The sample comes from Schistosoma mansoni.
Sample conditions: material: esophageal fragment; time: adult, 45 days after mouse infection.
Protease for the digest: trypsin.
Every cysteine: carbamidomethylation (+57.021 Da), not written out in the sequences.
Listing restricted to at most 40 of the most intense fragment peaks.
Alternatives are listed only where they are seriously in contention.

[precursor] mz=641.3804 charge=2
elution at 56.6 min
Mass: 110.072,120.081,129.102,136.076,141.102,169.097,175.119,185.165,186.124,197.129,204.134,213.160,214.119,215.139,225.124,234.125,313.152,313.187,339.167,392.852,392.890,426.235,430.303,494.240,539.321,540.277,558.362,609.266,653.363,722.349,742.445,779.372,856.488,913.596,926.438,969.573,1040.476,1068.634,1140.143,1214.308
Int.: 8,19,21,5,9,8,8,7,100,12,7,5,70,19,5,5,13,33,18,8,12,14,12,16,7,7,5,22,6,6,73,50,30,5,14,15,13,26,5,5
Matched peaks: 186.124 [a2], 742.445 [y7], 214.119 [b2], 313.187 [b3], 856.488 [y8], 1068.634 [y10], 129.102 [y1-H2O], 969.573 [y9], 426.235 [PSQL internal], 313.152 [PSQ internal], 430.303 [y4], 204.134 [y2], 539.321 [PSQLL internal], 185.165 [VL-CO internal], 558.362 [y5], 213.160 [VL internal]
Peptide call: NVVLNPSQLLGK (confidence 0.99)
Elemental formula: C57H100N16O17
Monoisotopic mass: 1280.7452 Da
Intensity explained: 61%
Taxon: Schistosoma mansoni
Measured neutral mass: 1280.746 Da
Residues whose order the peaks leave open: N1-V2, P6-S7, G11-K12